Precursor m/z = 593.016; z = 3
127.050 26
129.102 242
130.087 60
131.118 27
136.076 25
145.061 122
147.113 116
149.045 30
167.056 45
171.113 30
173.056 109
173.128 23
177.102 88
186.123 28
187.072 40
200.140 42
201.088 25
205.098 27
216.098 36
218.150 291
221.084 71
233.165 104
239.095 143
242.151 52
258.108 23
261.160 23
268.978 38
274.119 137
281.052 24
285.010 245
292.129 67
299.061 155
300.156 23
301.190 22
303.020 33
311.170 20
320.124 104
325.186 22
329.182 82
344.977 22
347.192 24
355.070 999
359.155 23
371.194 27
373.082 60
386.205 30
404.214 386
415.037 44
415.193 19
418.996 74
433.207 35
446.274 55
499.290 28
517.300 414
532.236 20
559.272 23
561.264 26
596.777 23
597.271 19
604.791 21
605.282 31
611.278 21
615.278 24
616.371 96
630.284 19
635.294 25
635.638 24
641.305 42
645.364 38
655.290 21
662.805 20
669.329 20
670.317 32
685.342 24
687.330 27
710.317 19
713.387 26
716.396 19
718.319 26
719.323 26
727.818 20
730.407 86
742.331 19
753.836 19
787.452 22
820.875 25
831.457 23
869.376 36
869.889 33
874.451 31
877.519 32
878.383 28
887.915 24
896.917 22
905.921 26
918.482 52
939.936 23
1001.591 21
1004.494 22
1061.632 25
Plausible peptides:
1. AELLLHVTIAAQAGLTR (prob. 90%)
Modifications: none; Molecular formula: C79H137N23O23; Intensity explained: 11%; Backbone bonds with an ion: 8 of 16; Protein: HECT domain E3 ubiquitin protein ligase 4 (Hectd4, E9Q2E4); Location: 1479-1495; Taxon: Mus musculus; Order not shown by the fragments: A1-E2, L3-V7, G14-R17
Peak labels: 446.274 y4; 517.300 y5; 645.364 y6; 716.396 y7; 787.452 y8; 1001.591 y10; 201.088 b2; 877.519 b8; 1061.632 b10; 186.123 y3-H2O++; 499.290 y5-H2O

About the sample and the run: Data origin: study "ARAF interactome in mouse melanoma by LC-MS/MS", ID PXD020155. Origin (species): Mus musculus. Sample conditions: strain: NRAS-mutated mouse melanoma cells; material: cultured melanoma cells; medium: HAM F-12 with 10% fetal bovine serum; extract: anti-ARAF immunoprecipitation, on-bead tryptic digest. Digestion enzyme: trypsin. The fragmentation method was HCD, and the measurements were made on Q Exactive HF-X.